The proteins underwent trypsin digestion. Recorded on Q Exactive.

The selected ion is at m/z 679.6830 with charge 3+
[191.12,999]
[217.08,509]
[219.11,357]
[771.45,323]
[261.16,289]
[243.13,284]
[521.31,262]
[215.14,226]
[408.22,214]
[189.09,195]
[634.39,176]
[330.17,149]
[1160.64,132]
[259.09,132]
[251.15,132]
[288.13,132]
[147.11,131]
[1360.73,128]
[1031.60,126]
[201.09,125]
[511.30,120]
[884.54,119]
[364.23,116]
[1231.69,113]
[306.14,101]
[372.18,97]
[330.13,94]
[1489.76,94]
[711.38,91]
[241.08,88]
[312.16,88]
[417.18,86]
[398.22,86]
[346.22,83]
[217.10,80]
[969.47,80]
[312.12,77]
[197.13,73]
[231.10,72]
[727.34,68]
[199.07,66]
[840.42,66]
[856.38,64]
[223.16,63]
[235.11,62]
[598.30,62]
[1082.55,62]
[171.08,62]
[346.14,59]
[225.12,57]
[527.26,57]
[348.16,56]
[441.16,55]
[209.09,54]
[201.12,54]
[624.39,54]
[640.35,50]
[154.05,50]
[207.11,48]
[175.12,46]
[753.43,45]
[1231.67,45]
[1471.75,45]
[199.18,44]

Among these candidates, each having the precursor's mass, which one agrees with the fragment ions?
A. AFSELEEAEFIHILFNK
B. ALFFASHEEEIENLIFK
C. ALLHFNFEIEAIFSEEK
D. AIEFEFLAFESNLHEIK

A, sequence AFSELEEAEFIHILFNK.

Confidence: almost certain, 99%
Assigned peaks: {"147.11": "y1", "261.16": "y2", "408.22": "y3", "521.31": "y4", "634.39": "y5", "771.45": "y6", "884.54": "y7", "1031.60": "y8", "1160.64": "y9", "1231.69": "y10", "1360.73": "y11", "1489.76": "y12", "219.11": "b2", "306.14": "b3", "1471.75": "y12-H2O", "288.13": "b3-H2O", "417.18": "b4-H2O", "191.12": "a2", "189.09": "int(SE-CO)", "199.07": "int(SE-H2O)", "201.09": "int(EA)", "207.11": "int(FS-CO)", "215.14": "int(EL-CO)", "217.08": "int(SE)", "217.10": "int(FS-H2O)", "223.16": "int(IH-CO)", "225.12": "int(EL-H2O)", "231.10": "int(EE-CO)", "235.11": "int(FS)", "241.08": "int(EE-H2O)", "243.13": "int(EL)", "251.15": "int(IH)", "259.09": "int(EE)", "312.12": "int(EEA-H2O)", "312.16": "int(SEL-H2O)", "330.13": "int(EEA)", "330.17": "int(SEL)", "348.16": "int(AEF)", "364.23": "int(IHI)", "372.18": "int(ELE)", "398.22": "int(FIH)", "511.30": "int(FIHI)", "527.26": "int(EFIH)"}